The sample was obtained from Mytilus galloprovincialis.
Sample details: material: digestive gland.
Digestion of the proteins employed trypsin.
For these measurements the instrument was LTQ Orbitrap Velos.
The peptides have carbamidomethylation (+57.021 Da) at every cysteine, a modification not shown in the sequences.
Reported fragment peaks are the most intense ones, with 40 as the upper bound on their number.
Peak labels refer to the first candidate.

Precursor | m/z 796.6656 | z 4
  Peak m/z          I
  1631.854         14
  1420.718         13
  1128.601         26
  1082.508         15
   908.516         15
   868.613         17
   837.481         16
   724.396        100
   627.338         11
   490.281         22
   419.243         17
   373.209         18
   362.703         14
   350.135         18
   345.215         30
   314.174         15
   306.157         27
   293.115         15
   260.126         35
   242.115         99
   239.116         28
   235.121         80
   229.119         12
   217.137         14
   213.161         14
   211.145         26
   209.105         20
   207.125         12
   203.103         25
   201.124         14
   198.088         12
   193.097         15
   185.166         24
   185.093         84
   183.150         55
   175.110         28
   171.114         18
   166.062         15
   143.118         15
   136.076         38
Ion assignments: 306.157 is y2, 419.243 is y3, 490.281 is y4, 627.338 is y5, 314.174 is y5²⁺, 724.396 is y6, 362.703 is y6²⁺, 837.481 is y7, 908.516 is y8, 1128.601 is y10, 1420.718 is y12, 203.103 is b2, 260.126 is b3, 373.209 is b4, 185.093 is b2-H2O, 242.115 is b3-H2O, 175.110 is a2, 345.215 is a4, 143.118 is int(GI-CO), 171.114 is int(GI), 183.150 is int(PI-CO), 185.166 is int(IV-CO), 201.124 is int(VT), 207.125 is int(PH-CO), 209.105 is int(HA), 211.145 is int(PI), 213.161 is int(IV), 229.119 is int(LD), 235.121 is int(PH), 239.116 is int(TH), 293.115 is int(YE), 350.135 is int(YEG), 136.076 is Y immonium
Ranked matches: {"TTGIVLDSGDGVTHTVPIYEGYALPHAIMR": "fairly high, 90%"}
Modified residues: none
Formula: C142H223N37O44S
Theoretical neutral mass: 3182.6070 Da
Error: +8.2 ppm
Explained intensity: 90%
Bonds covered: 12 of 29
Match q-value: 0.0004
From protein: Actin beta/gamma 1 (MGAL_10B046707, A0A8B6GY64)
Position in protein: 149-178
Species: Mytilus galloprovincialis
Precursor neutral mass: 3182.633 Da
Stretches of unproven order: V5-I18, Y19-E20, G21-Y22, M29-R30